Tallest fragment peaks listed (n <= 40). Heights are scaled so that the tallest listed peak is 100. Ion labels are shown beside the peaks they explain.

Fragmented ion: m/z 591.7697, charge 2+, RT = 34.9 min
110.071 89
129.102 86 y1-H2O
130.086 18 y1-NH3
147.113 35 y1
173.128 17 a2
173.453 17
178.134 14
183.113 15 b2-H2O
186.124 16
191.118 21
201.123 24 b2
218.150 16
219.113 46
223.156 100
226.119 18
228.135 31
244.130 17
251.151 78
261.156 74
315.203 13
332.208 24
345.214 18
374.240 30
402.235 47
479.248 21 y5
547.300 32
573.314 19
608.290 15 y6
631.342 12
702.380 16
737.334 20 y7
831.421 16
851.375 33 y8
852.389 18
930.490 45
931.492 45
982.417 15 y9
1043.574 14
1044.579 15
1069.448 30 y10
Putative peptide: ISMNEESSGTK
Est. probability: 99%
PTMs: none
Elemental formula: C46H79N13O21S
Calculated monoisotopic mass: 1181.5234 Da
Mass error: +1.2 ppm
Explained intensity: 27%
Cleavages seen: 7 of 10
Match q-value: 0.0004
From protein: ATPase AAA-type core domain-containing protein (HMPREF0397_1131, D5RD46)
Location: 284-294
Protein's organism: Fusobacterium nucleatum
Measured neutral mass: 1181.525 Da
Order taken from the database: S7-T10

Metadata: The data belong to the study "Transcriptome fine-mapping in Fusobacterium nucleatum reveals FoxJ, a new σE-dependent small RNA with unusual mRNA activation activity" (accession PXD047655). The sample under study is from Fusobacterium nucleatum subsp. nucleatum ATCC 23726. Sample conditions: strain: ATCC 23726; material: cells; genome: NZ_CP028109.1. The enzyme used for digestion was trypsin. Data were collected with HCD fragmentation on Orbitrap Fusion.